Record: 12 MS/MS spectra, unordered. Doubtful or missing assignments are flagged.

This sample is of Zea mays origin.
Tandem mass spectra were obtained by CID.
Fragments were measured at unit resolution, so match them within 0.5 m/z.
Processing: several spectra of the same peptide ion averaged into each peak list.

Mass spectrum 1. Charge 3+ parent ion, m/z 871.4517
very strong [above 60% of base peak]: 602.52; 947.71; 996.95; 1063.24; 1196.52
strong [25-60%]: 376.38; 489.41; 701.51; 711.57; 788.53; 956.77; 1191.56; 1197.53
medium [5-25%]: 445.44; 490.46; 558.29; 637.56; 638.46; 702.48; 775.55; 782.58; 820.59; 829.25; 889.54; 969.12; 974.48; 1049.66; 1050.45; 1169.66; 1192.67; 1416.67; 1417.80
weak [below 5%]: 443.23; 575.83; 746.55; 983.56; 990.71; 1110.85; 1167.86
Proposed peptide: [TMT6plex]-IFFHDC[Carbamidomethyl]FPQGC[Carbamidomethyl]DASVLLK[TMT6plex]
Estimated confidence: almost certain, 99%
Labelled peaks:
376.38  y1
445.44  b5^2
489.41  y2
602.52  y3
637.56  b3
638.46  b3 M+1
701.51  y4
702.48  y4 M+1
711.57  b9^2
746.55  a4
782.58  y12^2
788.53  y5
889.54  b5
947.71  b14-H2O^2
956.77  b14^2
974.48  y7
996.95  b15-H2O^2
1049.66  b6
1191.56  y9
1192.67  y9 M+1
1196.52  b7
1197.53  b7 M+1
1416.67  y11
1417.80  y11 M+1

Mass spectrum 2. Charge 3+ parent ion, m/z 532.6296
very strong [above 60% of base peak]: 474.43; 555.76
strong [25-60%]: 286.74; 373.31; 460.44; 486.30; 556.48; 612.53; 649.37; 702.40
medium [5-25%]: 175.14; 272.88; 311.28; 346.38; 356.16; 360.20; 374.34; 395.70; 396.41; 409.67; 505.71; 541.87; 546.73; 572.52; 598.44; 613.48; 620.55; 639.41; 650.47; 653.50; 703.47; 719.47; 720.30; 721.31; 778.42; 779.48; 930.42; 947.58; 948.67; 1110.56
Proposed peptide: [TMT6plex]-RGEFVEYIPTR
Estimated confidence: almost certain, 99%
Labelled peaks:
175.14  y1
286.74  b3^2
356.16  y3-NH3
360.20  b4^2
373.31  y3
374.34  y3 M+1
409.67  b5^2
474.43  b6^2
486.30  y4
555.76  b7^2
612.53  b8^2
649.37  y5
650.47  y5 M+1
702.40  b4-NH3 or b10-H2O^2
719.47  b4
778.42  y6
779.48  y6 M+1
947.58  b6
948.67  b6 M+1
1110.56  b7

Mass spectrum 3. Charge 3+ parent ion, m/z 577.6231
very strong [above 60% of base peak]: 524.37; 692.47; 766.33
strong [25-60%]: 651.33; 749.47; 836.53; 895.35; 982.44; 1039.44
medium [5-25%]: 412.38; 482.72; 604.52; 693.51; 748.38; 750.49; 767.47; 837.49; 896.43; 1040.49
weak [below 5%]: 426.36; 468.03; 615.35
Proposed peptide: [TMT6plex]-EEYDESGPAIVHR
Estimated confidence: almost certain, 99%
Labelled peaks:
482.72  b6-H2O^2
524.37  y4
604.52  b9^2
651.33  b3
692.47  y6
693.51  y6 M+1
748.38  b4-H2O
749.47  y7
750.49  y7 M+1
766.33  b4
767.47  b4 M+1
836.53  y8
837.49  y8 M+1
895.35  b5
896.43  b5 M+1
982.44  b6
1039.44  b7
1040.49  b7 M+1

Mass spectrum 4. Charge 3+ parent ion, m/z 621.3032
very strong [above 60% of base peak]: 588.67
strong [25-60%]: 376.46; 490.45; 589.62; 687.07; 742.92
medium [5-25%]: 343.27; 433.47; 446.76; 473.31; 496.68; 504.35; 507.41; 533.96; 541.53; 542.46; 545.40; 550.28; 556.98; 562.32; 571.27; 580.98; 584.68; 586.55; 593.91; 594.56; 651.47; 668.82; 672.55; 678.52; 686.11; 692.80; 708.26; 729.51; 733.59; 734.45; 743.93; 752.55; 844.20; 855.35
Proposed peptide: [TMT6plex]-LPPNADDGTM[Oxidation]DPAFR
Estimated confidence: highly likely, 90%
Labelled peaks:
343.27  b1
490.45  y4
651.47  b4
687.07  b11^2
752.55  y6

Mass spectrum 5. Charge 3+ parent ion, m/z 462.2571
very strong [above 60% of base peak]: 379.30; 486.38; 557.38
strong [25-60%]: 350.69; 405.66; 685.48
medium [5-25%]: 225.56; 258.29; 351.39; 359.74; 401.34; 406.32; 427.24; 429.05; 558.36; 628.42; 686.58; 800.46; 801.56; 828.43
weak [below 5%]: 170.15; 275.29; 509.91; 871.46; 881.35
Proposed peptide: [TMT6plex]-HM[Oxidation]ADGAALVVR
Estimated confidence: almost certain, 99%
Labelled peaks:
350.69  b4^2
379.30  b5^2
405.66  b6-H2O^2
427.24  y9-H2O^2
486.38  y4
509.91  y10^2
557.38  y5
558.36  y5 M+1
628.42  y6
685.48  y7
686.58  y7 M+1
800.46  y8
801.56  y8 M+1
828.43  b6
871.46  y9
881.35  b7-H2O

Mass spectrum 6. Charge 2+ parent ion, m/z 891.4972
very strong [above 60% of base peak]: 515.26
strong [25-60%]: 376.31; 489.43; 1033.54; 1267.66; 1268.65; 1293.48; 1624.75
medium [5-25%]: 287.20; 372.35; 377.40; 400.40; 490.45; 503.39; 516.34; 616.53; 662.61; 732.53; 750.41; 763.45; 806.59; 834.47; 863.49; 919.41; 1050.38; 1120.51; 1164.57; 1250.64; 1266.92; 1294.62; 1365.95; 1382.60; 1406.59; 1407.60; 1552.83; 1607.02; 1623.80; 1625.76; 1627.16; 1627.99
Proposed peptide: [TMT6plex]-GLDFSGLMNEIK[TMT6plex]
Estimated confidence: almost certain, 99%
Labelled peaks:
287.20  b1
372.35  a2
376.31  y1
377.40  y1 M+1
400.40  b2
489.43  y2
490.45  y2 M+1
515.26  b3
516.34  b3 M+1
662.61  b4
732.53  y4
806.59  b6
863.49  y5
919.41  b7
1033.54  y7
1050.38  b8
1120.51  y8
1164.57  b9
1250.64  y9-NH3
1267.66  y9
1268.65  y9 M+1
1293.48  b10
1294.62  b10 M+1
1382.60  y10
1406.59  b11
1407.60  b11 M+1

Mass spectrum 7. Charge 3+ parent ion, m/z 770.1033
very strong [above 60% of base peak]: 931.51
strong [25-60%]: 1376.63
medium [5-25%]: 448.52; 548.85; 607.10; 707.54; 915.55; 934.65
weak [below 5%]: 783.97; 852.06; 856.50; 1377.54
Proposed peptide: [TMT6plex]-QAVTLLQDNYPEFIAK[TMT6plex]
Estimated confidence: about even, 60%
Labelled peaks:
548.85  y7^2
607.10  b9^2
707.54  y4
783.97  y11^2
915.55  y6-H2O
931.51  b14^2

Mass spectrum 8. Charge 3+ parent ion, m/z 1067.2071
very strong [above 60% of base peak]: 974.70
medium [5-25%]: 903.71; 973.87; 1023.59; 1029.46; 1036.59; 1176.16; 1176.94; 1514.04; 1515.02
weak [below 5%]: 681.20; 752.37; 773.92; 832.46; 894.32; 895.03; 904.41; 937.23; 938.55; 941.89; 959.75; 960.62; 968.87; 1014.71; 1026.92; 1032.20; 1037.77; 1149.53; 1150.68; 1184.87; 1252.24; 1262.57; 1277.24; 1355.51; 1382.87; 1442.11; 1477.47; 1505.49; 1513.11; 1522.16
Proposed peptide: [TMT6plex]-AGC[Carbamidomethyl]YAANVIIQRPGC[Carbamidomethyl]TYPEK[TMT6plex]PDFN
Estimated confidence: highly likely, 90%
Labelled peaks:
681.20  b4
752.37  b5
773.92  b12^2
832.46  y5-NH3
903.71  b20^3
1023.59  b23^3
1036.59  b8
1149.53  b9
1150.68  b9 M+1
1176.16  b19^2
1262.57  b10

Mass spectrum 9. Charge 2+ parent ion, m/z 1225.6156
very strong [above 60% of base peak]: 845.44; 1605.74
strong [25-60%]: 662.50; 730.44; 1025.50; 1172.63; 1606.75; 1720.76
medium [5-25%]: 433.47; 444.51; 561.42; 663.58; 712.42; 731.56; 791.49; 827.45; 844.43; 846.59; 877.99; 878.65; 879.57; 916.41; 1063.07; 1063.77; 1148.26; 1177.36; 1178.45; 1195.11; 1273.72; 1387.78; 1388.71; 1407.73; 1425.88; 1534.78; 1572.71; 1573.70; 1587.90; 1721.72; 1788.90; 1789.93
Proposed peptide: [TMT6plex]-TIGGGDDAFNTFFSETGAGK[TMT6plex]
Estimated confidence: almost certain, 99%
Labelled peaks:
433.47  y2
444.51  b2
561.42  y4
662.50  y5
663.58  y5 M+1
712.42  b6-H2O
730.44  b6
731.56  b6 M+1
791.49  y6
827.45  b7-H2O
845.44  b7
846.59  b7 M+1
878.65  y7
879.57  y7 M+1
916.41  b8
1025.50  y8
1063.77  b9
1172.63  y9
1273.72  y10
1387.78  y11
1388.71  y11 M+1
1407.73  b12-H2O
1425.88  b12
1534.78  y12
1572.71  b13
1573.70  b13 M+1
1587.90  y13-H2O
1605.74  y13
1606.75  y13 M+1
1720.76  y14
1721.72  y14 M+1
1788.90  b15
1789.93  b15 M+1

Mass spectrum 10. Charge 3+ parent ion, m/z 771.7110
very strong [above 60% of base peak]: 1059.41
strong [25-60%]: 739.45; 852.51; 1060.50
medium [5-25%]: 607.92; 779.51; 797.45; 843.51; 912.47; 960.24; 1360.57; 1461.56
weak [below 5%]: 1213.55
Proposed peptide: [TMT6plex]-FADSFDM[Oxidation]PGFTLESM[Oxidation]K[TMT6plex]
Estimated confidence: highly likely, 90%
Labelled peaks:
739.45  y4
797.45  b5
843.51  b13-H2O^2
852.51  y5
912.47  b6
960.24  y15-H2O^2 or b15-H2O^2
1059.41  b7
1060.50  b7 M+1
1213.55  b9
1360.57  b10
1461.56  b11

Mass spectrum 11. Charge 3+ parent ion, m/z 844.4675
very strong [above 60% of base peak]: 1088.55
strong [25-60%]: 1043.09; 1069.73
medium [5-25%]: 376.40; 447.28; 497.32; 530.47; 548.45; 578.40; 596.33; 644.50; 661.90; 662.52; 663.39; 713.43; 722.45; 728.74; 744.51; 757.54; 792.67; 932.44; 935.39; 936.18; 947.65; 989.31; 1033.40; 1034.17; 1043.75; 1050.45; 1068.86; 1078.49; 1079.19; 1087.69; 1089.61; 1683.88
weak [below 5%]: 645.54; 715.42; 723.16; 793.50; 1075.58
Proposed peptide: [TMT6plex]-VC[Carbamidomethyl]LLGC[Carbamidomethyl]GVPTGLGAVWNTAK[TMT6plex]
Estimated confidence: almost certain, 99%
Labelled peaks:
376.40  y1
447.28  y2
530.47  y3-H2O
548.45  y3
662.52  y4
713.43  y12-H2O^2
715.42  b4
722.45  y12^2
744.51  a5
757.54  b13^2
932.44  b6
935.39  b16^2
947.65  y6
1034.17  b18-H2O^2
1043.09  b18^2
1069.73  b19-H2O^2
1075.58  y8
1078.49  b19^2
1088.55  b8
1089.61  b8 M+1
1683.88  b15

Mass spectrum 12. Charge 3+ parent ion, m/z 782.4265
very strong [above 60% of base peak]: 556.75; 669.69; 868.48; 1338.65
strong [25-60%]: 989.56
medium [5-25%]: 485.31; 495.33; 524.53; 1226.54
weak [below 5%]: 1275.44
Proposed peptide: [TMT6plex]-LAM[Oxidation]QEFM[Oxidation]ILPTGAASFK[TMT6plex]
Estimated confidence: about even, 60%
Labelled peaks:
495.33  y8-H2O^2
556.75  b7^2
669.69  b9^2
868.48  b14^2
1338.65  b9